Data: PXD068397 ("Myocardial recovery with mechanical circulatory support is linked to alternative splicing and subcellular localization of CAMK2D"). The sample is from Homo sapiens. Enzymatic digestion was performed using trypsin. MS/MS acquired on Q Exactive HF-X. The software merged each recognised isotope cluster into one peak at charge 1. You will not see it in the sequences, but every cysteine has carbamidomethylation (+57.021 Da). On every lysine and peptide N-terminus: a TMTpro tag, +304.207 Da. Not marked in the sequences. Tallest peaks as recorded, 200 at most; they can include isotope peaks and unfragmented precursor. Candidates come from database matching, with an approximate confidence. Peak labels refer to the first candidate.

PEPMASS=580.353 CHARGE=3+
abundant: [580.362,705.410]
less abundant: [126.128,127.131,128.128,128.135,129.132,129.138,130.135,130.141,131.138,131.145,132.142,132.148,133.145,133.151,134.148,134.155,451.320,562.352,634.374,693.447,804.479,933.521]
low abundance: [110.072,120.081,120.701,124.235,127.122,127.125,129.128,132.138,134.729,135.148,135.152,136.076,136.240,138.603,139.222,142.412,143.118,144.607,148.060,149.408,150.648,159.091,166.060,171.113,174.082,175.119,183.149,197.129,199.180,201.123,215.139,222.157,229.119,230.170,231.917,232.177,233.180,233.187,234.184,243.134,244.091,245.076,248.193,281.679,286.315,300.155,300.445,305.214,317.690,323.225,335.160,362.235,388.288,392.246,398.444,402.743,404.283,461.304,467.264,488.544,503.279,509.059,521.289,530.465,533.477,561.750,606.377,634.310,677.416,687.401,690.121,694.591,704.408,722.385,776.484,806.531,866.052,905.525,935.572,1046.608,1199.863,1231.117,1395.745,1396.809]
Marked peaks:
126.128 → reporter
127.122 → reporter
127.125 → reporter
127.131 → reporter
128.128 → reporter
128.135 → reporter
129.128 → reporter
129.132 → reporter
129.138 → reporter
130.135 → reporter
130.141 → reporter
131.138 → reporter
131.145 → reporter
132.138 → reporter
132.142 → reporter
132.148 → reporter
133.145 → reporter
133.151 → reporter
134.148 → reporter
134.155 → reporter
135.148 → reporter
135.152 → reporter
143.118 → internal-AV-CO
171.113 → internal-AV
201.123 → internal-VE-CO
215.139 → internal-EL-CO
229.119 → internal-VE
243.134 → internal-EL
281.679 → y2-H2O++
300.155 → internal-AVE
305.214 → cleaved tag
392.246 → b1
451.320 → y1
503.279 → b2-H2O
521.289 → b2
562.352 → y2-H2O
606.377 → a3
634.374 → b3
677.416 → a4
687.401 → b4-H2O
693.447 → y3
705.410 → b4
776.484 → a5
804.479 → b5
806.531 → y4
905.525 → a6
933.521 → b6
935.572 → y5
1046.608 → b7
Candidates:
1. SELAVEILEK: 99%
Explained intensity: 79%
Protein: Myomesin-1 (MYOM1, P52179)
Residues: 1248-1257
Taxon: Homo sapiens
Observed mass: 1738.037 Da
Residues the ladder does not order: L8-E9